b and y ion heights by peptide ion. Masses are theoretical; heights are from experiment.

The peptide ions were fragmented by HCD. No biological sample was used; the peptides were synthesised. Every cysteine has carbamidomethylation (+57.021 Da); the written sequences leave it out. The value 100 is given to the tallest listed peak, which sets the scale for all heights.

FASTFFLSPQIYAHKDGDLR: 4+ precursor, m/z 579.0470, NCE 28
175.119[2] = y1
219.113[16] = b2
288.203[50] = y2
306.145[3] = b3
352.190[2] = y6^2
407.193[2] = b4
420.720[3] = y7^2
456.238[3] = y8^2
460.251[6] = y4
471.581[58] = y12^3
500.592[13] = y13^3
537.770[9] = y9^2
554.261[9] = b5
575.278[7] = y5
594.312[17] = y10^2
636.332[1] = y16^3
658.341[12] = y11^2
701.329[12] = b6
703.373[5] = y6
706.868[100] = y12^2
750.384[55] = y13^2
806.926[22] = y14^2
814.413[3] = b7
840.432[6] = y7
880.460[13] = y15^2
911.469[5] = y8
953.994[4] = y16^2
1074.533[7] = y9
1126.557[5] = b10
1187.617[3] = y10

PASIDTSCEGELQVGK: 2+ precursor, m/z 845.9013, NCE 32
147.113[24] = y1
169.097[78] = b2
204.134[70] = y2
256.129[100] = b3
303.203[55] = y3
369.213[12] = b4
431.261[27] = y4
484.240[50] = b5
544.345[30] = y5
585.288[10] = b6
672.320[6] = b7
730.409[35] = y7
797.375[4] = y15^2
859.452[15] = y8
961.393[11] = b9
1018.415[4] = b10
1019.483[27] = y9
1106.515[45] = y10
1147.457[22] = b11
1207.562[41] = y11
1260.541[13] = b12
1322.589[75] = y12
1388.600[6] = b13
1435.673[14] = y13
1522.705[31] = y14
1593.742[10] = y15

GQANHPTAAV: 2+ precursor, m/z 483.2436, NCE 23
118.086[48] = y1
186.087[37] = b2
189.123[43] = y2
257.124[8] = b3
260.160[3] = y3
353.667[1] = b7^2
371.167[1] = b4
389.186[15] = b8^2
424.704[58] = b9^2
454.733[3] = y9^2
458.261[12] = y5
508.226[13] = b5
595.320[4] = y6
605.279[1] = b6
706.327[11] = b7
709.363[14] = y7
777.364[58] = b8
780.400[62] = y8
848.401[100] = b9

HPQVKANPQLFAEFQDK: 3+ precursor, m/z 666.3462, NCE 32
147.113[15] = y1
235.119[41] = b2
262.140[30] = y2
363.178[4] = b3
388.214[5] = b7^2
390.198[18] = y3
436.741[14] = b8^2
442.711[2] = y7^2
462.246[15] = b4
500.770[20] = b9^2
537.267[40] = y4
557.312[19] = b10^2
590.341[1] = b5
611.809[29] = y10^2
630.846[7] = b11^2
661.378[5] = b6
730.886[11] = b13^2
737.346[58] = y6
768.396[5] = y13^2
775.421[26] = b7
804.420[3] = b14^2
817.930[5] = y14^2
868.449[3] = b15^2
881.960[4] = y15^2
884.415[100] = y7
930.486[26] = y16^2
997.499[64] = y8
1000.532[3] = b9
1125.557[7] = y9
1222.610[18] = y10
1336.653[4] = y11
1407.690[4] = y12

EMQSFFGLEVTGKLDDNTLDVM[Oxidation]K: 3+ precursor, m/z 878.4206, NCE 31
147.113[27] = y1
261.090[29] = b2
294.148[100] = y2
389.149[41] = b3
393.217[73] = y3
476.181[22] = b4
508.244[51] = y4
621.328[22] = y5
682.840[22] = y12^2
733.364[25] = y13^2
782.898[25] = y14^2
836.418[49] = y7
841.908[19] = b15^2
847.419[66] = y15^2
932.472[66] = y17^2
951.445[22] = y8
1006.006[73] = y18^2
1066.472[49] = y9
1079.540[19] = y19^2
1123.057[34] = y20^2
1179.556[58] = y10
1187.086[22] = y21^2
1364.673[32] = y12
1465.720[39] = y13
1564.789[15] = y14

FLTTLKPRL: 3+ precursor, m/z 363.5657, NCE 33
132.102[2] = y1
193.132[1] = y3^2
257.179[4] = y4^2
261.160[7] = b2
288.203[4] = y2
313.721[6] = y5^2
362.207[1] = b3
364.245[23] = y6^2
385.256[100] = y3
414.769[32] = y7^2
471.311[7] = y8^2
513.351[75] = y4
626.435[53] = y5
727.482[37] = y6
828.530[12] = y7

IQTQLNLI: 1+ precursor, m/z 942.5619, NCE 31
242.150[100] = b2
245.186[6] = y2
343.198[57] = b3
471.256[44] = b4
584.340[27] = b5
698.383[16] = b6
811.467[25] = b7

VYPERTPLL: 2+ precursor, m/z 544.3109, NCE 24
132.102[1] = y1
263.139[16] = b2
413.245[100] = y7^2
494.777[7] = y8^2
728.430[2] = y6
825.483[62] = y7